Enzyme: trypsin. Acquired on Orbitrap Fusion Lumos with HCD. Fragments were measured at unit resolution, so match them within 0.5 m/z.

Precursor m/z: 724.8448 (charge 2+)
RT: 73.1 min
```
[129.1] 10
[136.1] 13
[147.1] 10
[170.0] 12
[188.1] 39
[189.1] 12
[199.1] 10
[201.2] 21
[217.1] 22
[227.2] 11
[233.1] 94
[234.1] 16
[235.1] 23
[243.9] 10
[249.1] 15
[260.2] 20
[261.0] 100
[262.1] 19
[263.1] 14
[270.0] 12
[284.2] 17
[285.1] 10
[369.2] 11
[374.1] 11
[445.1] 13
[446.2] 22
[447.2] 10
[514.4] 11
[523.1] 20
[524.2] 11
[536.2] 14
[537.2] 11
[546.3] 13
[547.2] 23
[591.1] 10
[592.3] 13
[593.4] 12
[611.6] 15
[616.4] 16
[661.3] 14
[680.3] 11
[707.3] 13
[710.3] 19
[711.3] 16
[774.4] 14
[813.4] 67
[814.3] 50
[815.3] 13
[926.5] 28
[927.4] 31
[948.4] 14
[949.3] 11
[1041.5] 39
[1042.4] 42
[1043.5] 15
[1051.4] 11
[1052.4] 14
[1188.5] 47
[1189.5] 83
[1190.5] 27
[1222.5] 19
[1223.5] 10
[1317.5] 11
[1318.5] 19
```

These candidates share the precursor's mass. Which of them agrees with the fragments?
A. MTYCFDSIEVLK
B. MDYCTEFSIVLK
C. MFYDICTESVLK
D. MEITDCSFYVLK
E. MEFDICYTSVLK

E

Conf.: 99%
Labelled peaks: 147.1 = y1, 260.2 = y2, 446.2 = y4, 547.2 = y5, 710.3 = y6, 813.4 = y7, 926.5 = y8, 1041.5 = y9, 1188.5 = y10, 1317.5 = y11, 261.0 = b2, 523.1 = b4, 1189.5 = b10, 129.1 = y1-H2O, 233.1 = a2, 136.1 = imm(Y), 1190.5 = b10 M+1